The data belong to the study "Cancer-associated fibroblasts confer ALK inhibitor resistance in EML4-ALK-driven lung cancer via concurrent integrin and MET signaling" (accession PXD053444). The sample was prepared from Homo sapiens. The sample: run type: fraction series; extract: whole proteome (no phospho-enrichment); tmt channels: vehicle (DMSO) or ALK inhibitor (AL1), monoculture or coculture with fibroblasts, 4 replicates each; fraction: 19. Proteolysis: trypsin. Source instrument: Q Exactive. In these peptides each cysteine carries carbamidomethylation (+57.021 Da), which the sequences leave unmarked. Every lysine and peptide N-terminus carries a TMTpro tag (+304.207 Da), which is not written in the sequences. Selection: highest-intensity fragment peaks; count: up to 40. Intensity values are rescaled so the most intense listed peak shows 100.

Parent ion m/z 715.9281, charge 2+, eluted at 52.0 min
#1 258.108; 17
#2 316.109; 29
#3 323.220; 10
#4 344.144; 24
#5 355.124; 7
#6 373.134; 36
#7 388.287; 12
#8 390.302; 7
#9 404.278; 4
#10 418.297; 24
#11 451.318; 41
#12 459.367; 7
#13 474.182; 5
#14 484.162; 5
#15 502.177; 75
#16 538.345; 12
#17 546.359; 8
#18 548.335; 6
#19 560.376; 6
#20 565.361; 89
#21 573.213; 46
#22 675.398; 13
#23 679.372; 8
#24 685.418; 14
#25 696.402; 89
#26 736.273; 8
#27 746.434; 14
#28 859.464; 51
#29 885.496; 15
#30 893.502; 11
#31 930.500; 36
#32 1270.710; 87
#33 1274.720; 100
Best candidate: LQEAFSK
Confidence: 99%
Also possible: n/a
PTMs: only the fixed ones
Monoisotopic mass: 1429.8426 Da
Matched intensity: 17%
Bonds covered: 6 of 6
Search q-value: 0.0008
Source protein: Dedicator of cytokinesis protein 7 (DOCK7, Q96N67)
Protein's organism: Homo sapiens
Neutral mass: 1429.842 Da
Fragment matches: 390.302 is a1+ | 418.297 is b1+ | 451.318 is y1+ | 538.345 is y2+ | 546.359 is b2+ | 675.398 is b3+ | 685.418 is y3+ | 746.434 is b4+ | 885.496 is y5+ | 893.502 is b5+